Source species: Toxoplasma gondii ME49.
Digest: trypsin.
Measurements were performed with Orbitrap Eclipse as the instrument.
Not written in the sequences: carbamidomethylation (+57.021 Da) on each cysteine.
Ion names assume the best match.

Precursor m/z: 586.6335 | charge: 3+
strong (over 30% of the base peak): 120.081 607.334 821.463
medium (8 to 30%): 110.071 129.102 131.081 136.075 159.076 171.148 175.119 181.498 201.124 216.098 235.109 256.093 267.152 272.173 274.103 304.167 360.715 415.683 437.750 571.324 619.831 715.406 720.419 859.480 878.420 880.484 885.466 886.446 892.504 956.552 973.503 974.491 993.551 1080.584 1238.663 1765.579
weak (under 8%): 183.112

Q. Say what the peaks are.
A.
| m/z | ion |
|---|---|
| 175.119 | y1 +R |
| 272.173 | y2 +P |
| 607.334 | y5 +PTH |
| 304.167 | y5^2 |
| 720.419 | y6 +L |
| 360.715 | y6^2 |
| 821.463 | y7 +T |
| 892.504 | y8 +A |
| 993.551 | y9 +T |
| 1080.584 | y10 +S |
| 1238.663 | y12 +SA |
| 619.831 | y12^2 |
| 159.076 | b2 +AS |
| 274.103 | b3 +D |
| 437.750 | y8-18^2 |
| 256.093 | b3-18 |
| 131.081 | a2 |
| 110.071 | imm(H) |
| 120.081 | imm(F) |

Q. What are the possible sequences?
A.
1) ASDFVSASTATLPTHPR, high

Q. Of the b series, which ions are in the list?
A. b2 and b3.

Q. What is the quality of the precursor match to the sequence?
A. Calculation gives m/z 586.6321, hence an error of +2.4 ppm.

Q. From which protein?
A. Uncharacterized protein (TGME49_208400, S8GUV7), residues 1631 to 1647.

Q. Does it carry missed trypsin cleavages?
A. There are none.